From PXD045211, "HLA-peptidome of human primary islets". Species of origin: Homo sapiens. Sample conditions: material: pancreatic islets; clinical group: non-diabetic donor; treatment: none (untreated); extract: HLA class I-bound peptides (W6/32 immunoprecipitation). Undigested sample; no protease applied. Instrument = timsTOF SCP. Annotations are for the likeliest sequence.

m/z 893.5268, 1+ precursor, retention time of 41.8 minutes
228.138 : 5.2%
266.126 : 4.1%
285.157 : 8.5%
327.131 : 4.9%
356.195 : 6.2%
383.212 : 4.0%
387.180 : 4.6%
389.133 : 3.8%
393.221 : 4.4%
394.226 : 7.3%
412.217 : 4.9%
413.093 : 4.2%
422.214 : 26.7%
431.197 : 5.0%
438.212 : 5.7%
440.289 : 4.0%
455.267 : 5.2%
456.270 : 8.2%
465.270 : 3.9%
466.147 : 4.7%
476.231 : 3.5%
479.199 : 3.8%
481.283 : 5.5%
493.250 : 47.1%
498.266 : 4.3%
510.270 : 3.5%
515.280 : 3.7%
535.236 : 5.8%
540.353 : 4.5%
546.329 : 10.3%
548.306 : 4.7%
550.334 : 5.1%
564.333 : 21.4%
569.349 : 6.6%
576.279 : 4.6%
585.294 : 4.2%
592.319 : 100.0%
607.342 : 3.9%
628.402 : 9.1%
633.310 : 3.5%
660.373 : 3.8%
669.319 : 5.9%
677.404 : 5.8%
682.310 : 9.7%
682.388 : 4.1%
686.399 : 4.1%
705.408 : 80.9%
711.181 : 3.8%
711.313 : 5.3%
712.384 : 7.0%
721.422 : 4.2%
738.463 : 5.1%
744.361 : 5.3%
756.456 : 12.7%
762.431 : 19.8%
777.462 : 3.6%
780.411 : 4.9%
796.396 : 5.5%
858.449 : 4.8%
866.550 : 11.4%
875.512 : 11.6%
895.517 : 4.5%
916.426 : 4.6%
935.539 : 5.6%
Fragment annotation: {"internal GVA": 228.138, "b2": 266.126, "internal QGV": 285.157, "internal QGVA": 356.195, "b4": 422.214, "b5-17": 476.231, "b5": 493.250, "a6": 564.333, "b6": 592.319, "y7": 628.402, "a7": 677.404, "b7": 705.408, "y8": 756.456, "b8": 762.431, "parent-18": 875.512}
Match: HQGVAVLGI
Assignment confidence: near certain, 99%
Modifications: none; Chemical formula: C40H68N12O11; Calculated monoisotopic mass: 892.5131 Da; Mass error: +7.2 ppm; Intensity explained: 59%; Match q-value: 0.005; From protein: 26S proteasome non-ATPase regulatory subunit 2 (PSMD2, Q13200); Protein's organism: Homo sapiens